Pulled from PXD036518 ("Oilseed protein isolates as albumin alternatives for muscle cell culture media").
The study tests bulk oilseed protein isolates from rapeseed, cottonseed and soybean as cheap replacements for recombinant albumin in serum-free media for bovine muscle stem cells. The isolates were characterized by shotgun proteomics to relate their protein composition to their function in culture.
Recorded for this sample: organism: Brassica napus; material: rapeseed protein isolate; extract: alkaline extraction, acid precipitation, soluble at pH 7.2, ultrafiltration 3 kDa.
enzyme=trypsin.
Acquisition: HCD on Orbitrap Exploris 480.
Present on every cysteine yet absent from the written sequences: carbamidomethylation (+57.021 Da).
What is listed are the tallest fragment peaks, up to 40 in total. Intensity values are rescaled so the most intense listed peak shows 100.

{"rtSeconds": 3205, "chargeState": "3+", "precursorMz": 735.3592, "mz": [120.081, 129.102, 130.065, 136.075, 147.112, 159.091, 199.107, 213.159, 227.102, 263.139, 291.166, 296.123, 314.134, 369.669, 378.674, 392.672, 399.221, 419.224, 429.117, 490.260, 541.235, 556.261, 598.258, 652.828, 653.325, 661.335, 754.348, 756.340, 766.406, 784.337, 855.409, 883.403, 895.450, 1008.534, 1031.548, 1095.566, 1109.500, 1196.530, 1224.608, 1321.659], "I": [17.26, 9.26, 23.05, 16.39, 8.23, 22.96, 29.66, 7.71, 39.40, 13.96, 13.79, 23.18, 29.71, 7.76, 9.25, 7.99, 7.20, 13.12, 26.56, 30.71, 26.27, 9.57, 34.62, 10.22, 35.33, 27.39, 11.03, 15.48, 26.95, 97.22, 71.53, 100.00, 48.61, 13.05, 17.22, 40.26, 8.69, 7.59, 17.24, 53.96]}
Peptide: RDGPDGWVPESIEIYAQGSK, 99%
Elemental formula: C97H146N26O33
Precursor mass error: +0.5 ppm
Share of listed intensity explained: 85%
Bonds covered: 14 of 19
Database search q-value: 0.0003
Residues the ladder does not order: R1-D5, G18-S19
Annotation:
* 129.102 = y1-18
* 136.075 = Imm-Y
* 147.112 = y1
* 159.091 = Imm-W
* 199.107 = internal PE-28
* 227.102 = internal PE
* 291.166 = y3
* 296.123 = internal PES-18
* 314.134 = internal PES
* 392.672 = b7^2
* 419.224 = y4
* 490.260 = y5
* 541.235 = b5
* 556.261 = internal PESIE
* 598.258 = b6
* 653.325 = y6
* 661.335 = y12^2
* 756.340 = a7
* 766.406 = y7
* 784.337 = b7
* 855.409 = a8
* 883.403 = b8
* 895.450 = y8
* 1008.534 = y9
* 1095.566 = y10
* 1109.500 = b10
* 1196.530 = b11
* 1224.608 = y11
* 1321.659 = y12